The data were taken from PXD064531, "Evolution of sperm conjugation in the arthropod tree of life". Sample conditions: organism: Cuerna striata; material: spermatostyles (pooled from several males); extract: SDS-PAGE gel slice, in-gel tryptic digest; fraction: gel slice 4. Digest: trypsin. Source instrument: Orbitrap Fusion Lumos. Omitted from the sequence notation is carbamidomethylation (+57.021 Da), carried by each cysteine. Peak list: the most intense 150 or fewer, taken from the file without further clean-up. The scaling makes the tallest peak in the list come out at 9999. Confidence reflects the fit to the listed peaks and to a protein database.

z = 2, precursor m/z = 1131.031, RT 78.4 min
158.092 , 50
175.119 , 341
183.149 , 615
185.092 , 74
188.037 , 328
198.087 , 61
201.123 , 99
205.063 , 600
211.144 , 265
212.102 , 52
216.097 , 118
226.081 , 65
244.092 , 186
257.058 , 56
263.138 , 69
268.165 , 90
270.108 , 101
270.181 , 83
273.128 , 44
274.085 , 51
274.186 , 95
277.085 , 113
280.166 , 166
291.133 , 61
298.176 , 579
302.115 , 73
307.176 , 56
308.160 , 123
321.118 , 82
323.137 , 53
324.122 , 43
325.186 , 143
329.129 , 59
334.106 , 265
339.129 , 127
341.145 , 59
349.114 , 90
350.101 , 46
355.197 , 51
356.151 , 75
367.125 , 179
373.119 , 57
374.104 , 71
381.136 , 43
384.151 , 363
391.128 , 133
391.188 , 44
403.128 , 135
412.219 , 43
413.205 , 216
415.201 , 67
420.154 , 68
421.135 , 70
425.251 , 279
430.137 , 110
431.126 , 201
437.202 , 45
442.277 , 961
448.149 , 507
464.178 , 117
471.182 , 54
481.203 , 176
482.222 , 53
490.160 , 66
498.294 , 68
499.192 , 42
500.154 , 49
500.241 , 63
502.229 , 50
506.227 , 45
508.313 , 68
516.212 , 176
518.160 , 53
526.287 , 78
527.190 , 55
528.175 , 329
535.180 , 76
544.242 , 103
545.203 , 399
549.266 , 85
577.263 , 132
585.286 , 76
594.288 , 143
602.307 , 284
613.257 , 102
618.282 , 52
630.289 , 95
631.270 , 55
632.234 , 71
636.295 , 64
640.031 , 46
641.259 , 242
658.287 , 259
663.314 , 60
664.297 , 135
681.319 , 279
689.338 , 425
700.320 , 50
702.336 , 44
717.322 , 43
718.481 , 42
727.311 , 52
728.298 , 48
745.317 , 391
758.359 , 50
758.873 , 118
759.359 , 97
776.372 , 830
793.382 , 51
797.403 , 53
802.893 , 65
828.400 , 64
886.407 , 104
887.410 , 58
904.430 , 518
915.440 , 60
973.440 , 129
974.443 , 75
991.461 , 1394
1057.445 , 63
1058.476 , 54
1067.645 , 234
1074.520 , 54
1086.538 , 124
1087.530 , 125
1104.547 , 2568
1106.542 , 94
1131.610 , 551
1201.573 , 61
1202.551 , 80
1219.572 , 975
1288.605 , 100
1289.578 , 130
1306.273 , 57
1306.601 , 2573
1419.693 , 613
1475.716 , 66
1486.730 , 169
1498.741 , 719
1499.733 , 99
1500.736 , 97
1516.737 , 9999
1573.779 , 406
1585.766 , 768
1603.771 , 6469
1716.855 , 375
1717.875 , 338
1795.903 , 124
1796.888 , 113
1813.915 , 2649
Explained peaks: 158.09 y1-NH3, 175.12 y1, 183.15 PI-CO internal, 185.09 SP internal, 198.09 SQ-H2O internal, 201.12 IS internal, 205.06 b2, 211.14 PI internal, 212.10 NP internal, 216.10 SQ internal, 226.08 EN-H2O internal, 244.09 EN internal, 268.17 PAV internal, 270.11 b3-CH4SO, 274.19 y2, 277.09 M(ox)E internal, 280.17 PIS-H2O internal, 298.18 PIS internal, 323.14 ENP-H2O internal, 325.19 NPI internal, 329.13 CPA internal, 334.11 b3, 341.15 ENP internal, 373.12 M(ox)EN-H2O internal, 384.15 b4-CH4SO, 391.13 M(ox)EN internal, 412.22 NPIS internal, 413.21 PISD internal, 420.15 a4, 425.25 y4-NH3, 430.14 b4-H2O, 431.13 b4-NH3, 442.28 y4, 448.15 b4, 481.20 b5-CH4SO, 508.31 PISPI internal, 526.29 PISDL internal, 527.19 b5-H2O, 528.18 b5-NH3, 545.20 b5, 585.29 y5-NH3, 594.29 b6-CH4SO, 602.31 y5, 630.29 a6, 641.26 b6-NH3, 658.29 b6, 681.32 b7-CH4SO, 689.34 y6, 717.32 a7, 727.31 b7-H2O, 728.30 b7-NH3, 745.32 b7, 758.36 y7-H2O, 758.87 y14²⁺, 776.37 y7, 793.38 y15-H2O²⁺, 904.43 y8, 991.46 y9, 1086.54 y10-H2O, 1104.55 y10, 1202.55 y11-NH3, 1219.57 y11, 1289.58 y12-NH3, 1306.60 y12, 1419.69 y13, 1498.74 y14-H2O, 1499.73 y14-H2O 13C, 1500.74 y14-H2O 13C2, 1516.74 y14, 1585.77 y15-H2O, 1603.77 y15, 1716.86 y16, 1795.90 y17-H2O, 1813.92 y17
Top candidate: GM(ox)ENPISPISDLSQSSCPAVR
Posterior probability: 0.99
Lower-ranked matches: none
Calculated mass: 2260.0464 Da; Cleavages seen: 18 of 20; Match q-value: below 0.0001; Source protein: Uncharacterized protein (g.15966, A0A1B6F3S4); Stretches of unproven order: G1-M2, P18-A19